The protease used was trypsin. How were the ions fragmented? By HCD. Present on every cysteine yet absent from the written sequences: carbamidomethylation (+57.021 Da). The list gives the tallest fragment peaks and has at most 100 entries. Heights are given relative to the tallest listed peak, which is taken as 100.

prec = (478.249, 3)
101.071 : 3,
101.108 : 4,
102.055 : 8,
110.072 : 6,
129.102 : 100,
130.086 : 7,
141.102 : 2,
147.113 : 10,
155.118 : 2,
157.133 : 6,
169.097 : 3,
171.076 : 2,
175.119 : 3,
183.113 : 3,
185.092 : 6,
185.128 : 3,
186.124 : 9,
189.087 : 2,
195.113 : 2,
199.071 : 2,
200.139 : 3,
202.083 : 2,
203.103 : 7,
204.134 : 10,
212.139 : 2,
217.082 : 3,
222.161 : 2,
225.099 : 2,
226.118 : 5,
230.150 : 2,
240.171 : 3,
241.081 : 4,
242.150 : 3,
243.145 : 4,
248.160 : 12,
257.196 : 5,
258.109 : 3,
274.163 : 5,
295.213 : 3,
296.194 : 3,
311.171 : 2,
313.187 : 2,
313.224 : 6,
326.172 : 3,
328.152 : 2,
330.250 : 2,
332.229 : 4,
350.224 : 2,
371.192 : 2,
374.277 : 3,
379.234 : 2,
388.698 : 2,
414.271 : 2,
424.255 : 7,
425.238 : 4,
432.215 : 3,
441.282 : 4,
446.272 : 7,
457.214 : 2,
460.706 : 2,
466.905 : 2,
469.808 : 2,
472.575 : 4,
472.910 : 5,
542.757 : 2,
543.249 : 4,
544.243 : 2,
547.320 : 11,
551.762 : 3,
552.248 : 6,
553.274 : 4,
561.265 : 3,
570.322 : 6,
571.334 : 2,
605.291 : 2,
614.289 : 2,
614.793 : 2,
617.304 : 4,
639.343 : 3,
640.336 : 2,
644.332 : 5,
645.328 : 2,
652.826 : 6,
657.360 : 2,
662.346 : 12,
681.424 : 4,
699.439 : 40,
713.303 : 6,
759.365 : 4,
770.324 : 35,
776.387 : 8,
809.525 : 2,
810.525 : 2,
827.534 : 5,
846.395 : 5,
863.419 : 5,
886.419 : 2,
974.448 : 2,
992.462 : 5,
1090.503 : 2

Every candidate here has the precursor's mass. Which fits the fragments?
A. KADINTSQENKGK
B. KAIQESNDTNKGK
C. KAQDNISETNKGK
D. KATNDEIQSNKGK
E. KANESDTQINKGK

Answer: B

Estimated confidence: firm
Annotation: {"101.071": "immonium Q", "101.108": "a1+", "102.055": "immonium E", "129.102": "y1-H2O+", "130.086": "y1-NH3+", "147.113": "y1+", "183.113": "b2-NH3+", "186.124": "y2-H2O+", "200.139": "b2+", "204.134": "y2+", "212.139": "b4-H2O++", "274.163": "y5++", "295.213": "b3-H2O+", "296.194": "b3-NH3+", "313.187": "internal AIQ", "313.224": "b3+", "332.229": "y3+", "371.192": "internal IQE", "388.698": "y7++", "424.255": "b4-NH3+", "432.215": "y8++", "441.282": "b4+", "446.272": "y4+", "472.575": "parent-NH3+++", "472.910": "parent-NH3+++ M+1", "547.320": "y5+", "551.762": "y10-H2O++", "552.248": "y10-NH3++", "570.322": "b5+", "617.304": "y11++", "639.343": "b6-H2O+", "640.336": "b6-NH3+", "644.332": "y6-H2O+", "645.328": "y6-NH3+", "652.826": "y12++", "657.360": "b6+", "662.346": "y6+", "759.365": "y7-NH3+", "776.387": "y7+", "846.395": "y8-NH3+", "863.419": "y8+", "886.419": "b8+", "974.448": "y9-H2O+", "992.462": "y9+"}